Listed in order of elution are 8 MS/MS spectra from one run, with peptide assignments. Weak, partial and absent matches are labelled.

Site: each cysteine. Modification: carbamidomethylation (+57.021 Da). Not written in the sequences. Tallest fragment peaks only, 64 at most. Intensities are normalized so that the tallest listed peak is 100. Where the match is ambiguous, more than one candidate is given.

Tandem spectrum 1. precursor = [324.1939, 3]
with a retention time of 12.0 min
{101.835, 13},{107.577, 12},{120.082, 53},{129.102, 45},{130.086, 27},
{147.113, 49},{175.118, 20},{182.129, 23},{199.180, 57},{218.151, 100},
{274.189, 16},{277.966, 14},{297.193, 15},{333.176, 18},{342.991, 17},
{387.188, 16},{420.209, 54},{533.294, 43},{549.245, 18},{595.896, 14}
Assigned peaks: no assignments
Peptide call: no confident match

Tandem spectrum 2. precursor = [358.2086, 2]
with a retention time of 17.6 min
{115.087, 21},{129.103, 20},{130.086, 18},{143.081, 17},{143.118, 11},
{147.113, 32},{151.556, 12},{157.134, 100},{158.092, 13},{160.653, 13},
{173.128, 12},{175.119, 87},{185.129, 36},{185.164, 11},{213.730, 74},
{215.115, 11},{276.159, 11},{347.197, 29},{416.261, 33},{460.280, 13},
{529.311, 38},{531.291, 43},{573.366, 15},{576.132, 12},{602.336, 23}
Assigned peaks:
175.119: y_1 +R
416.261: y_4 +ALG
531.291: y_5 +D
602.336: y_6 +A
185.129: b_2 +LA
158.092: y_1-NH3
215.115: y_2-NH3
157.134: a_2
Peptide call: LADALGR (moderate)

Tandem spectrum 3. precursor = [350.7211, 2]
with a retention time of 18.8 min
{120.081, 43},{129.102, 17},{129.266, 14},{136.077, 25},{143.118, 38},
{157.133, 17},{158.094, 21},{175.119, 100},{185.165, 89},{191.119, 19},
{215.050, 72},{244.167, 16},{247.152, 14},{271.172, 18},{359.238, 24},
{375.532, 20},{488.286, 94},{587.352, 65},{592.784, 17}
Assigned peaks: no assignments
Peptide call: unknown

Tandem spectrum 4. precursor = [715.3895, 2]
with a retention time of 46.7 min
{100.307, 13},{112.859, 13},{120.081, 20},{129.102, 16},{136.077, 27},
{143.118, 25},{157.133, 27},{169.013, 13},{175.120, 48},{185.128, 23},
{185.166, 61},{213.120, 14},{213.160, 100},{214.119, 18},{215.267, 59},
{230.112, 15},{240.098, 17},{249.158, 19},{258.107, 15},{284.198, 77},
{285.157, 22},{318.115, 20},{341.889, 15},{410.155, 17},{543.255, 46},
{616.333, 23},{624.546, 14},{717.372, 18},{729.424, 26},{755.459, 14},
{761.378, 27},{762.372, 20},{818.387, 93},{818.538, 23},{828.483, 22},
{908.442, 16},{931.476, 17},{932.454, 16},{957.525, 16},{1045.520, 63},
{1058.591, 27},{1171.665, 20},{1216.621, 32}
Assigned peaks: no assignments
Peptide call: unidentified

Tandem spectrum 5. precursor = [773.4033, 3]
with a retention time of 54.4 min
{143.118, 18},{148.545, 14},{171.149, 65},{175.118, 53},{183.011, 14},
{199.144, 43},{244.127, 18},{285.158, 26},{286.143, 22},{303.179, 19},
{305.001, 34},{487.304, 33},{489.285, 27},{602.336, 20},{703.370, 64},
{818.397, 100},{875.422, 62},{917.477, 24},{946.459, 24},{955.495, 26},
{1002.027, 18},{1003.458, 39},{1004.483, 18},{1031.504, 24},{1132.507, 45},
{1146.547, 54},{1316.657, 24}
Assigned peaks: no assignments
Peptide call: no confident match
Some peaks fit a peptide that may have been co-isolated: VVVTKDETTIVEGAGDTDAIAGR/3 at m/z 773.07, with y_1 175.118, b_2 199.144, y_3 303.179, y_7 703.370, y_8 818.397, y_9 875.422, y_10 946.459

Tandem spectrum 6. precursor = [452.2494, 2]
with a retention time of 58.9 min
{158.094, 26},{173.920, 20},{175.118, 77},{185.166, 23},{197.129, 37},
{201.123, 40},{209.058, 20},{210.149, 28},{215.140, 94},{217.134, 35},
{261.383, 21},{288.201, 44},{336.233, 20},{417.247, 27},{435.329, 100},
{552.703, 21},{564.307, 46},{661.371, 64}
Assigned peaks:
175.118: y_1 +R
288.201: y_2 +L
417.247: y_3 +E
564.307: y_4 +F
661.371: y_5 +P
158.094: y_1-NH3
215.140: a_2
Peptide call: EIPFELR (strong)
Backbone bonds with an ion: 5 of 6
From protein: Flavin-dependent monooxygenase, oxygenase subunit HsaA (hsaA, P9WJA1)
Order not fixed by the main ion series: E1-I2

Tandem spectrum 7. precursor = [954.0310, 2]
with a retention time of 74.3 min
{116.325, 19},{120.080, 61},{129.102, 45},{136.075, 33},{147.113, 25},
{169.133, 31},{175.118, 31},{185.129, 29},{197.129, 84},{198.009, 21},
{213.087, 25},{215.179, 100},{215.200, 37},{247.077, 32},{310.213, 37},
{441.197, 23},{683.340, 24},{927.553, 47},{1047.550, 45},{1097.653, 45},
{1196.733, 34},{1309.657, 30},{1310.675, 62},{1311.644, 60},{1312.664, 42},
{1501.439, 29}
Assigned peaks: no assignments
Peptide call: no peptide assigned

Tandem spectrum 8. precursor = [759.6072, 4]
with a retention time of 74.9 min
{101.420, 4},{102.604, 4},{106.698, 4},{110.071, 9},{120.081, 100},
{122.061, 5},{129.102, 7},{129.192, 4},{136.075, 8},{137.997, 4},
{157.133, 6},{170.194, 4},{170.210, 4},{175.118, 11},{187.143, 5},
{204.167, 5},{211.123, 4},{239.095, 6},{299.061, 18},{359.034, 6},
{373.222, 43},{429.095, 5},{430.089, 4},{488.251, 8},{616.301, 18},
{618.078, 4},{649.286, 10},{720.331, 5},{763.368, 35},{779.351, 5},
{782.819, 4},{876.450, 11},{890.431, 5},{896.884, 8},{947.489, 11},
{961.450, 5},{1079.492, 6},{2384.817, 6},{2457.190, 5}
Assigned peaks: no assignments
Peptide call: no peptide assigned

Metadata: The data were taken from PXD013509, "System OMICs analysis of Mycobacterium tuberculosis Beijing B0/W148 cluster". organism=Mycobacterium tuberculosis. The sample: material: cells; medium: Middlebrook 7H9 with OADC; extract: whole-cell lysate, in-gel trypsin digest. Peptides were produced with trypsin as the protease. Measured on Q Exactive.